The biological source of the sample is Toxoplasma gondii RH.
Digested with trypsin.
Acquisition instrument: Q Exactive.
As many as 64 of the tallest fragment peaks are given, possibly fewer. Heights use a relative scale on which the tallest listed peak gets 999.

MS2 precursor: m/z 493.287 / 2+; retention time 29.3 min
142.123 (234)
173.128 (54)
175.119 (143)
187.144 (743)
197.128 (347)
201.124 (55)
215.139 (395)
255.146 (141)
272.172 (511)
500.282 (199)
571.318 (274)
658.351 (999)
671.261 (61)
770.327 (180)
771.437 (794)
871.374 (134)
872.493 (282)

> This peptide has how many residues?
Its length is 9 residues.

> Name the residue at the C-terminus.
Arginine, i.e. R.

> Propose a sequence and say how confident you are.
ITLSAVEPR
Confidence in the match: firm, 99%

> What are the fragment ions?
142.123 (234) unassigned
173.128 (54) int LS-CO
175.119 (143) y1
187.144 (743) a2
197.128 (347) b2-H2O
201.124 (55) int LS
215.139 (395) b2
255.146 (141) y2-NH3
272.172 (511) y2
500.282 (199) y4
571.318 (274) y5
658.351 (999) y6
671.261 (61) unassigned
770.327 (180) unassigned
771.437 (794) y7
871.374 (134) unassigned
872.493 (282) unassigned

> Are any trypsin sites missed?
No missed sites.